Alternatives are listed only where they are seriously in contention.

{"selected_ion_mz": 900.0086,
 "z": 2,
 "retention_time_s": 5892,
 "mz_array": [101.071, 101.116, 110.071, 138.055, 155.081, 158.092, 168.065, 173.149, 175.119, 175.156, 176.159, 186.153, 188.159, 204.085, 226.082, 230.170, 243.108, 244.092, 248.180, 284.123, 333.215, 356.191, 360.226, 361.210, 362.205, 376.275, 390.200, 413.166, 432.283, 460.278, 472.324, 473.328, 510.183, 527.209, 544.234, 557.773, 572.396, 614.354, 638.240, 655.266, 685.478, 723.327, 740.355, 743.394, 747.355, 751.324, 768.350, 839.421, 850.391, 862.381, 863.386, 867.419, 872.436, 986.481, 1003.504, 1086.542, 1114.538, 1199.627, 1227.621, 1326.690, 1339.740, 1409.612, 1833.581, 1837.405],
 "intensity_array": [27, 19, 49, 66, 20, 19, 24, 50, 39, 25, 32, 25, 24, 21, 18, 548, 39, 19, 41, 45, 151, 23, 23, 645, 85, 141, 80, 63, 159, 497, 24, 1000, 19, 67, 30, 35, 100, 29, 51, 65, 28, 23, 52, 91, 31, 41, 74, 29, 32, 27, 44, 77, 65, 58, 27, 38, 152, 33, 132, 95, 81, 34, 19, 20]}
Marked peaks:
m/z 376.275: y_1
m/z 473.328: y_2
m/z 572.396: y_3
m/z 685.478: y_4
m/z 1339.740: y_10
m/z 361.210: b_1
m/z 460.278: b_2
m/z 614.354: b_4
m/z 743.394: b_5
m/z 872.436: b_6
m/z 986.481: b_7
m/z 1114.538: b_8
m/z 1227.621: b_9
m/z 1326.690: b_10
m/z 333.215: a_1
m/z 432.283: a_2
m/z 1086.542: a_8
m/z 1199.627: a_9
m/z 155.081: internal PG
m/z 226.082: internal EN-H2O
m/z 243.108: internal NQ
m/z 244.092: internal EN
m/z 284.123: internal PGE
m/z 356.191: internal NQL
m/z 413.166: internal PGEE
m/z 527.209: internal PGEEN
m/z 655.266: internal PGEENQ
m/z 101.071: Q immonium
m/z 230.170: cleaved tag
Likeliest peptide: (tmt)-MVPGEENQLVPK(tmt), probability 99%
Modifications: a TMT 6/10/11-plex tag on the N-terminus and a TMT 6/10/11-plex tag on K12; Chemical formula: C74[13C]8H137N17[15N]2O23S; Monoisotopic mass: 1798.0065 Da; Error: -2.1 ppm; Cleavages seen: 10 of 11; Source protein: Ubiquitin carboxyl-terminal hydrolase 47 (Usp47, Q8BY87); Residues: 1-12; Species: Mus musculus; Measured neutral mass: 1798.003 Da; Order taken from the database: P3-G4

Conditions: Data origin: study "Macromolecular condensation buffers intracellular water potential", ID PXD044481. The analysed material came from Mus musculus. Lysis in urea, Lys-C/trypsin digestion, TMT10plex labelling, pooled, basic pH reverse-phase fractionation into 18 fractions, nanoLC-MS/MS on Q Exactive Plus, data-dependent acquisition. Sample details: material: primary lung fibroblasts; tmt channels: control, hypoosmotic, hyperosmotic, low temperature, high temperature (duplicates) mixed in one run. Proteolysis: trypsin. Fragmentation method: HCD.